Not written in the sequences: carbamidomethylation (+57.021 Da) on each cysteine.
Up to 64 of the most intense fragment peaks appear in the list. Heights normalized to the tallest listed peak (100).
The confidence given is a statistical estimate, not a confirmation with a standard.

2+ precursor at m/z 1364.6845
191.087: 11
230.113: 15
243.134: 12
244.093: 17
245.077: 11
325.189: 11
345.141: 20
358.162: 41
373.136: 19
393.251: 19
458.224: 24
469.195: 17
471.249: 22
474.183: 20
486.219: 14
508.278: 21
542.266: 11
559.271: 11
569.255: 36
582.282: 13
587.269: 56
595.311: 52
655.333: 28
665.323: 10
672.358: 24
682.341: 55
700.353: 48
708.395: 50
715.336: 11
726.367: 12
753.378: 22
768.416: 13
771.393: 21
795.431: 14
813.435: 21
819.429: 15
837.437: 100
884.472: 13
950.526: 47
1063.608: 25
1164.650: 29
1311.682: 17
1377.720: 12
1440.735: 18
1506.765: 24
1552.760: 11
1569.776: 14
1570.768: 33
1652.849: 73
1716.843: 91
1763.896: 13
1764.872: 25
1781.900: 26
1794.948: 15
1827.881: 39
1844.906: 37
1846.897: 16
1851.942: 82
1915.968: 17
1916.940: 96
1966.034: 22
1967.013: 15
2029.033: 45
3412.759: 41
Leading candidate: LTQDELLAQFEEM(ox)TLIELSDFVK
Reliability: secure
Calculated monoisotopic mass: 2727.3565 Da
Matched intensity: 71%
Bond coverage: 17 of 22
Protein: Large ribosomal subunit protein bL12 (rplL, A0ABY3Z4W8)
Location: 4-26
Species: Streptomyces rimosus
What each peak is:
m/z 837.437: y7
m/z 1716.843: y14
m/z 1851.942: y16-CH4SO
m/z 1652.849: y14-CH4SO
m/z 587.269: b5
m/z 682.341: b6-H2O
m/z 595.311: y5
m/z 708.395: y6
m/z 700.353: b6
m/z 950.526: y8
m/z 2029.033: y17
m/z 358.162: int. DEL
m/z 1827.881: y15-NH3
m/z 1844.906: y15
m/z 569.255: b5-H2O
m/z 1164.650: y10
m/z 1063.608: y9
m/z 672.358: a6
m/z 458.224: b4
m/z 471.249: int. DELL
m/z 813.435: b7
m/z 508.278: y4
m/z 474.183: int. TQDE
m/z 345.141: int. TQD
m/z 393.251: y3
m/z 373.136: int. QDE
m/z 1440.735: y12
m/z 1311.682: y11
m/z 244.093: int. QD
m/z 230.113: int. TQ
m/z 819.429: y7-H2O
m/z 795.431: b7-H2O
m/z 486.219: int. QDEL
m/z 1569.776: y13
m/z 884.472: b8
m/z 243.134: int. EL
m/z 245.077: int. DE
m/z 1552.760: y13-NH3
m/z 559.271: a5
m/z 325.189: b3-H2O

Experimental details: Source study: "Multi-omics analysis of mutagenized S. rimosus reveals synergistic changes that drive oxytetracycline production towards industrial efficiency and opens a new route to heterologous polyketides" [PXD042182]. Origin (species): Streptomyces rimosus subsp. rimosus. The sample: material: cells. The sample was digested using trypsin. Which instrument? Q Exactive HF. Peaks come from MaxQuant's processed lists, in which most multiply charged fragments are given as 1+.